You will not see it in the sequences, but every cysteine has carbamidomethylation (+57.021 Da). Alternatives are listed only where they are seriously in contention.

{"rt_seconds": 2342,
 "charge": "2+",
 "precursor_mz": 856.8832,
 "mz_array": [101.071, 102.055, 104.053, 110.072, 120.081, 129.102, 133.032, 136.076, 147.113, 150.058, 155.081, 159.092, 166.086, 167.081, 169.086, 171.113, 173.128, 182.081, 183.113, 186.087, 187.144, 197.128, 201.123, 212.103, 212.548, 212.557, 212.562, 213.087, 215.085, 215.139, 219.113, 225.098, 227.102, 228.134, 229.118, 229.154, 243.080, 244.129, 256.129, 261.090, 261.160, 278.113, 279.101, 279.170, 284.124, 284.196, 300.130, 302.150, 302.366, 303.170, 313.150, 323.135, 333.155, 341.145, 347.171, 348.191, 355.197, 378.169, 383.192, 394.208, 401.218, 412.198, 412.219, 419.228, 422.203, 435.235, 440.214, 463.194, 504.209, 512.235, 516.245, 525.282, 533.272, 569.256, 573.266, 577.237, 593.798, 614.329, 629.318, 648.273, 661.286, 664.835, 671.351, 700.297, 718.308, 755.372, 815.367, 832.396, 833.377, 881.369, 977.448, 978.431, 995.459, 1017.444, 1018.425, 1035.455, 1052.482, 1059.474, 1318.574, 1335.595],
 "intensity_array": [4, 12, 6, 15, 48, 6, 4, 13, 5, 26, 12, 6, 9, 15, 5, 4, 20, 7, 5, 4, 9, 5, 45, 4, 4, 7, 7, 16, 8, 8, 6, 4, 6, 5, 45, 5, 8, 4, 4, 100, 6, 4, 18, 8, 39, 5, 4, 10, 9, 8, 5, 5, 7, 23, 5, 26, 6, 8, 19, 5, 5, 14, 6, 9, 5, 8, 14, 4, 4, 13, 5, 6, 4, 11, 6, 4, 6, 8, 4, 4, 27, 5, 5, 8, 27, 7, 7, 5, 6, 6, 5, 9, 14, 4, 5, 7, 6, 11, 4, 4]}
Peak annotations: {"y1 +M": 150.058, "y2 +E": 279.101, "y3 +V": 378.169, "y6 +PGE": 661.286, "y7 +G": 718.308, "y8 +Y": 881.369, "b2 +SL": 201.123, "b3 +F": 348.191, "b4 +A": 419.228, "b5 +N": 533.272, "b8 +GQN": 832.396, "b9 +Y": 995.459, "b10 +G": 1052.482, "b13 +PGE": 1335.595, "y2-H2O": 261.090, "y7-H2O": 700.297, "b2-H2O": 183.113, "b4-H2O": 401.218, "b5-NH3": 516.245, "b6-NH3": 573.266, "b8-NH3": 815.367, "b9-H2O": 977.448, "b9-NH3": 978.431, "b10-NH3": 1035.455, "b13-NH3": 1318.574, "a2": 173.128, "int(GP)": 155.081, "int(AN)": 186.087, "int(GPG)": 212.103, "int(FA)": 219.113, "int(EV)": 229.118, "int(LF)": 261.160, "int(NY)": 278.113, "int(PGE)": 284.124, "int(NGQ)": 300.130, "int(FAN)": 333.155, "int(GPGE)": 341.145, "int(PGEV)": 383.192, "int(GQNY)": 463.194, "int(PGEVE)": 512.235, "imm(Q)": 101.071, "imm(E)": 102.055, "imm(M)": 104.053, "imm(F)": 120.081, "imm(Y)": 136.076}
Potential peptides:
- SLFANGQNYGPGEVEM - 99%
Modified residues: none
Chemical formula: C74H109N19O26S
Theoretical neutral mass: 1711.7512 Da
Mass error: +0.4 ppm
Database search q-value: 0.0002
Precursor neutral mass: 1711.752 Da

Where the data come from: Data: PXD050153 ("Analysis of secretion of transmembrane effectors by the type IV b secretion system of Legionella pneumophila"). The specimen is from Legionella pneumophila. Proteins were digested with trypsin. Mass spectrometer Q Exactive, fragmentation HCD.